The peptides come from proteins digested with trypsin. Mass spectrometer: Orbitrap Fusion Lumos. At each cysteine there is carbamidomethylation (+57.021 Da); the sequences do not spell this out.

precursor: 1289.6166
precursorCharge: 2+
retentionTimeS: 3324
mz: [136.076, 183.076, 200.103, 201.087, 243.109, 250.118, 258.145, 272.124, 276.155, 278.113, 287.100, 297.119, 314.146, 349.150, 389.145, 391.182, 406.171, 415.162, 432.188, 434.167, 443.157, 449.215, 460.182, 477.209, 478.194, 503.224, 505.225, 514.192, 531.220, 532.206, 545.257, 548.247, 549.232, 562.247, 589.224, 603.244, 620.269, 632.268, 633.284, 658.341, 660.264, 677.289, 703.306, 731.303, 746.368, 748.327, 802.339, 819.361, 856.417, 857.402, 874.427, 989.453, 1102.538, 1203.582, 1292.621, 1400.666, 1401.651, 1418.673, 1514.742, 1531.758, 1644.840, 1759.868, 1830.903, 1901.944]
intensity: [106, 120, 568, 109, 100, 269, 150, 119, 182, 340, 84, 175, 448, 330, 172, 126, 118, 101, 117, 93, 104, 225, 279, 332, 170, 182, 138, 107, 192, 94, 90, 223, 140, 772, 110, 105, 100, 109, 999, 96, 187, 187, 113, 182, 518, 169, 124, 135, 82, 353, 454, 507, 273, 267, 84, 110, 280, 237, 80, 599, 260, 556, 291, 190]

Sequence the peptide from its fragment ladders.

Precursor record: m/z 1289.6166 | charge 2+ | neutral mass 2577.219 Da.

y-ion series, C-terminus onward, starting at 19.018 (water plus a proton):
y2 276.155: +257.137 = tentatively E + K, or R + T, order unknown
y3 391.182: +115.027 = D
y4 505.225: +114.043 = N
y5 562.247: +57.022 = G
y6 633.284: +71.037 = A
y7 746.368: +113.084 = L/I
y8 874.427: +128.059 = Q
y9 989.453: +115.026 = D
y10 1102.538: +113.085 = L/I
y11 1203.582: +101.044 = T
y13 1418.673: +215.091 = tentatively N + T, or Q + S, order unknown
y14 1531.758: +113.085 = L/I
y15 1644.840: +113.082 = L/I
y16 1759.868: +115.028 = tentatively D
y17 1830.903: +71.035 = A
y18 1901.944: +71.041 = A
From the final y ion to the full peptide (MH+): 676.28 = a gap of unknown composition

For the b series, read from the N-terminus and start from a proton (1.007):
b2 200.103: +199.096 = tentatively A + Q, order unknown
b3 314.146: +114.043 = N
b4 477.209: +163.063 = Y
b5 548.247: +71.038 = A
b6 677.289: +129.042 = E
b7 748.327: +71.038 = A
b8 819.361: +71.034 = A

Result: (199.096 Da)NYAEAA(115.028 Da)LL(215.091 Da)TLDQLAGND(257.137 Da), incomplete where a mass is shown. Mass does not tell L from I, so L stands for either.

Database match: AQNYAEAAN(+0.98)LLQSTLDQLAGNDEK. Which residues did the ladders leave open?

199.096: AQ, 199.096 by calculation
115.028: N(+0.98), 115.027 by calculation
215.091: QS, 215.091 by calculation
257.137: EK, 257.138 by calculation
Whole peptide: calculated 2577.219 Da, measured 2577.219.

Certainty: confident
What each peak is:
immonium Y	136.076
b2-NH3	183.076
b2	200.103
internal-AE	201.087
internal-QN	243.109
internal-NY-CO	250.118
y2-H2O	258.145
internal-AEA	272.124
y2	276.155
internal-NY	278.113
internal-GND	287.100
b3-NH3	297.119
b3	314.146
internal-NYA	349.150
y3	391.182
internal-QNY	406.171
a4	449.215
b4-NH3	460.182
b4	477.209
internal-NYAE	478.194
y4	505.225
b5-NH3	531.220
b5	548.247
y5	562.247
y6	633.284
b6-NH3	660.264
b6	677.289
b7-NH3	731.303
y7	746.368
b7	748.327
b8-NH3	802.339
b8	819.361
y8-H2O	856.417
y8-NH3	857.402
y8	874.427
y9	989.453
y10	1102.538
y11	1203.582
y13-H2O	1400.666
y13-NH3	1401.651
y13	1418.673
y14-NH3	1514.742
y14	1531.758
y15	1644.840
y16	1759.868
y17	1830.903
y18	1901.944